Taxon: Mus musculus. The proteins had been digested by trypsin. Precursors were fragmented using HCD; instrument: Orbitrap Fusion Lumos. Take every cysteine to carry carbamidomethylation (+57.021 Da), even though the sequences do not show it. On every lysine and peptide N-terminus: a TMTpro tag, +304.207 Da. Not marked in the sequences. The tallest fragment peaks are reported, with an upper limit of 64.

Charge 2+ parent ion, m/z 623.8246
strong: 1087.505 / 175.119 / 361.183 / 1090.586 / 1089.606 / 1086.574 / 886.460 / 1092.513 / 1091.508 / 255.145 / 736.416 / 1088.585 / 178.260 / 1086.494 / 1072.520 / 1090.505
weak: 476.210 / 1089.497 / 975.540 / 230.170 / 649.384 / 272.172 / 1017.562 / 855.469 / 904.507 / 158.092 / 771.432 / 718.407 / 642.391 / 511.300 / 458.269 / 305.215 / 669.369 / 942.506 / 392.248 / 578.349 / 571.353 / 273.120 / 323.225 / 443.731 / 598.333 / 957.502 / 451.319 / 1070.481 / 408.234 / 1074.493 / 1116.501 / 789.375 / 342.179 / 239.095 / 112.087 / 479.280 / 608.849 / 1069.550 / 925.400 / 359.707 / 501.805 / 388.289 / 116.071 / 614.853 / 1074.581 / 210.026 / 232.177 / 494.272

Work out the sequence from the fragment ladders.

The precursor at m/z 623.8246 with charge 2+ has a neutral mass of 1245.635 Da.

The y ladder begins at 19.018 (water plus a proton) and is read from the C-terminus:
y1 175.119: +156.101 = R
y ion 361.183: +186.064 = possibly W, or A + D, or E + G (order not shown)
y ion 476.210: +115.027 = D
y ion 789.375: +313.165 = residues left unassigned
The last y ion falls 457.27 short of MH+, which corresponds to H(+15.99) with the terminal +304.21

b ions: N-terminus first, starting mass one proton (1.007):
b1 458.269: +457.262 = H(+15.99) with the terminal +304.21
b2 571.353: +113.084 = L/I
b3 642.391: +71.038 = A
b4 771.432: +129.041 = E
b5 886.460: +115.028 = D
b6 957.502: +71.042 = A
b7 1072.520: +115.018 = D
What remains between the final b ion and the whole peptide (MH+, less water)? 156.11 = R

The matched peptide reads H(ox)IAEDADR and has a calculated mass of 1245.627 Da. Note that the steps do not separate L from I.

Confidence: 0.90
Identified fragments:
ion	m/z
y1	175.119
y3	361.183
y4	476.210
y7	789.375
b1	458.269
b2	571.353
b3	642.391
b4	771.432
b5	886.460
b5^2+	443.731
b6	957.502
b7	1072.520
y1-NH3	158.092
y2-NH3	273.120
immonium R-NH3	112.087
cleaved tag	305.215